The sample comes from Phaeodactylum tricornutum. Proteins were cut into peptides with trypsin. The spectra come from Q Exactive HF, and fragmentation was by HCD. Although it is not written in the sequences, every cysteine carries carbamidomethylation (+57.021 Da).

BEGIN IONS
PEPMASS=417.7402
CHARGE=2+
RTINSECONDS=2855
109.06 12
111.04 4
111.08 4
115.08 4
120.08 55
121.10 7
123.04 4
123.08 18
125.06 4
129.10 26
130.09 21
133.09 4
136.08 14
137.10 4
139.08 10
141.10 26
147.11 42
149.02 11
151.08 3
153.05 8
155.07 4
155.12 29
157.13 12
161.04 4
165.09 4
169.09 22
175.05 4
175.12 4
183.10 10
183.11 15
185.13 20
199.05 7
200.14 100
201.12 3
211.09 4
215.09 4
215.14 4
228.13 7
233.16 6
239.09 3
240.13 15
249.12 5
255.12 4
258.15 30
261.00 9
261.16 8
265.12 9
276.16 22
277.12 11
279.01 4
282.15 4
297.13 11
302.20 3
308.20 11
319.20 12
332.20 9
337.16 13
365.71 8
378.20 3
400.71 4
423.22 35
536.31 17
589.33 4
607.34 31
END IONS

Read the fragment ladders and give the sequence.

The precursor's neutral mass is 833.466 Da, given m/z 417.7402 and charge 2+.

y ladder from the C-terminus, baseline water + proton = 19.018:
y1 147.11: +128.09 = K
y2 276.16: +129.05 = E
y3 423.22: +147.06 = F
y4 536.31: +113.09 = L/I
y5 607.34: +71.03 = A
Intact peptide (MH+) less the final y ion: 227.13 = possibly A + R, or L/I + N, or Q + V (order not shown)

Partial sequence: <227.13>ALFEK. L = Leu or Ile.

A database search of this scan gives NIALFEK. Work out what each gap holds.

Gap 227.13 -> NI (227.127)
Whole peptide: calculated 833.465 Da, measured 833.466.

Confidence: 0.95
What each peak is: {"imm F": 120.08, "y(1)-H2O": 129.10, "y(1)-NH3": 130.09, "y(1)": 147.11, "int IA-CO": 157.13, "int IA": 185.13, "a(2)": 200.14, "b(2)": 228.13, "int LF-CO": 233.16, "int FE-CO": 249.12, "y(2)-H2O": 258.15, "int LF": 261.16, "y(2)": 276.16, "int FE": 277.12, "b(3)-NH3": 282.15, "int ALF": 332.20, "y(3)": 423.22, "y(4)": 536.31, "y(5)-H2O": 589.33, "y(5)": 607.34}